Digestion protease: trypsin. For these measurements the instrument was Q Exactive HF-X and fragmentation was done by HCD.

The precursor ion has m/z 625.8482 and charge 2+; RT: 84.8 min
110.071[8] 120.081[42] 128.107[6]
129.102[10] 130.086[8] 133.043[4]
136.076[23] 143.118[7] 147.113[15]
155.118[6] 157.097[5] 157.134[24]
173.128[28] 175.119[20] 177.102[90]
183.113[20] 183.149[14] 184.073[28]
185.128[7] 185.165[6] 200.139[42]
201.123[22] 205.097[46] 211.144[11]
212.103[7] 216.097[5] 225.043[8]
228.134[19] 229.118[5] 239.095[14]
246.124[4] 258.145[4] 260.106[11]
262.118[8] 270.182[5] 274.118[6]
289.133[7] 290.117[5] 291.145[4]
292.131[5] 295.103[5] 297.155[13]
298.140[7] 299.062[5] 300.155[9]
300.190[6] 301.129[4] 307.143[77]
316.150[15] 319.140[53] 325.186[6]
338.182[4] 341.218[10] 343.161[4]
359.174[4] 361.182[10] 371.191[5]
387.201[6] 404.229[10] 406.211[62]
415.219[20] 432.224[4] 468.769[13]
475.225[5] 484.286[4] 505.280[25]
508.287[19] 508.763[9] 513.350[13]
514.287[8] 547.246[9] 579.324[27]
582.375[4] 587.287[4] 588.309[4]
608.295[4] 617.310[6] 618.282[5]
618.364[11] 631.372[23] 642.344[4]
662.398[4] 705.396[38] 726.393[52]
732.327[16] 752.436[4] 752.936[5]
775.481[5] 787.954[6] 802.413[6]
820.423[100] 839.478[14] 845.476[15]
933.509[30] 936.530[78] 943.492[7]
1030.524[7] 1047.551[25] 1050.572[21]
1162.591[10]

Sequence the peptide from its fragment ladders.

The precursor has m/z 625.8482 and charge 2+, which gives a neutral mass of 1249.682 Da.

Stepping through the y ions from the C-terminus, beginning from water plus a proton (19.018):
y1 175.119: +156.101 = R
y2 338.182: +163.063 = Y
y4 508.287: +170.105 = maybe A + V, or G + L/I; order not shown
y5 579.324: +71.037 = A
y6 726.393: +147.069 = F
y7 839.478: +113.085 = L/I
y8 936.530: +97.052 = P
y9 1050.572: +114.042 = N
Last y ion to whole peptide (MH+): 200.12 = maybe L/I + S, or T + V; order not shown

The steps fix [200.12]NPLFA[170.105]YR, where a mass stands for residues that they leave open. Any L could be I.

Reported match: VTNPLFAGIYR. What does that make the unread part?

200.12: VT, 200.116 by calculation
170.105: GI, 170.106 by calculation
The peptide's calculated mass is 1249.682 Da.

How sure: 99%
Fragment assignments:
m/z 120.081: F immonium
m/z 136.076: Y immonium
m/z 173.128: a2
m/z 175.119: y1
m/z 183.113: b2-H2O
m/z 201.123: b2
m/z 297.155: b3-H2O
m/z 298.140: b3-NH3
m/z 325.186: NPL internal
m/z 338.182: y2
m/z 468.769: y8^2
m/z 508.287: y4
m/z 579.324: y5
m/z 726.393: y6
m/z 839.478: y7
m/z 936.530: y8
m/z 1050.572: y9